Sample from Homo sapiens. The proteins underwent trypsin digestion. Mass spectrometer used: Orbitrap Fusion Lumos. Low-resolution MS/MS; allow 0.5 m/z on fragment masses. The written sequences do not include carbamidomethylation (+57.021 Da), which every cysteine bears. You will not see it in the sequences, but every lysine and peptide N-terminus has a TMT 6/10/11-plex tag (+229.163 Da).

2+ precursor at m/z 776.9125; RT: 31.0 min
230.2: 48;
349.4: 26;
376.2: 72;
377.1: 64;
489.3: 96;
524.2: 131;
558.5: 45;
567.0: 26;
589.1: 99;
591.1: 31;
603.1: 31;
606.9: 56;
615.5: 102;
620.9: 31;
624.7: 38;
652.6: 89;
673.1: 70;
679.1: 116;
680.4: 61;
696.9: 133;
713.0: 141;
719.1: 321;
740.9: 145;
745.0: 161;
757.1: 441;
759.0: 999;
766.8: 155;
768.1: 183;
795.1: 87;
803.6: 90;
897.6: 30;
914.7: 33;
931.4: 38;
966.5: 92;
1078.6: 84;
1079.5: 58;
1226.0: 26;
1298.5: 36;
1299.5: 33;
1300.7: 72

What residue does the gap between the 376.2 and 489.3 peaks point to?
The gap is 113.1, which matches leucine or isoleucine (L/I), residue mass 113.1.

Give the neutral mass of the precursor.
Neutral mass = 2 × (m/z − 1.00728) = 1551.810 Da.

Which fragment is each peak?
{"y1 +K": 376.2, "y2 +L": 489.3, "y8++": 589.1, "b1 +F": 377.1, "b2 +F": 524.2, "y3-H3PO4": 558.5, "y7-H3PO4": 931.4, "y8-H3PO4": 1078.6, "b7-H3PO4": 966.5, "b8-H3PO4": 1079.5, "parent-H2O++": 768.1}

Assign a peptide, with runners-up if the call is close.
FFQSTGS[Phospho]LK
Posterior probability: 95%